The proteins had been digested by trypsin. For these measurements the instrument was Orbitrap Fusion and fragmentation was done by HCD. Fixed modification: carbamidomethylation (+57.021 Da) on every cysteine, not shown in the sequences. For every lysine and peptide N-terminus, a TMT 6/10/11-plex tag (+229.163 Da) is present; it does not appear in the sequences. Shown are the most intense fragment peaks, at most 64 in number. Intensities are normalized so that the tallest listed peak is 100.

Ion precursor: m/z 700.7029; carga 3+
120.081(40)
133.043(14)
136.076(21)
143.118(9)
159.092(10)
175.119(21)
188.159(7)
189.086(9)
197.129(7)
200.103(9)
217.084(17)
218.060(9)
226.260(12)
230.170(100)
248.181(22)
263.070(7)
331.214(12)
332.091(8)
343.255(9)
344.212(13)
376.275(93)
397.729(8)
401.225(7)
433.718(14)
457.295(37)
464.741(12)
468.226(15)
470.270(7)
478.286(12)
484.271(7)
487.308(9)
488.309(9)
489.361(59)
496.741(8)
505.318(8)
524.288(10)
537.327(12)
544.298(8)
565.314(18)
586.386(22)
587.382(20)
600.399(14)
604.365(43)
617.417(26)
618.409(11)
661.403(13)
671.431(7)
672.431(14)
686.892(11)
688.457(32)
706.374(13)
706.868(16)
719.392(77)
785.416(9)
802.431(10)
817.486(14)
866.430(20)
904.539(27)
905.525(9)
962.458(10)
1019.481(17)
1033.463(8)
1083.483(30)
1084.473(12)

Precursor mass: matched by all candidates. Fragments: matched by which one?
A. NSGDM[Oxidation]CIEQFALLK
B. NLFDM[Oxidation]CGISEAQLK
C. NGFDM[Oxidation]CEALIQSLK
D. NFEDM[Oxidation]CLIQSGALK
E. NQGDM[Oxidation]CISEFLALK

It is B, NLFDM[Oxidation]CGISEAQLK. In terms of matched b and y ions, the counts are 3 for A, 12 for B, 4 for C, 4 for D and 3 for E.

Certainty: 0.99
Peak identities: {"imm(F)": 120.081, "imm(C(cam))": 133.043, "int(SE-CO)": 189.086, "int(AQ)": 200.103, "int(SE)": 217.084, "int(CG)": 218.060, "tag ion": 230.170, "int(DM[Oxidation])": 263.070, "b1": 344.212, "y1": 376.275, "b2": 457.295, "y2": 489.361, "y3-NH3": 600.399, "b3": 604.365, "y3": 617.417, "y4-NH3": 671.431, "y4": 688.457, "b4": 719.392, "b5-CH4SO": 802.431, "y5": 817.486, "b5": 866.430, "y6": 904.539, "b6-CH4SO": 962.458, "b7-CH4SO": 1019.481, "b7": 1083.483}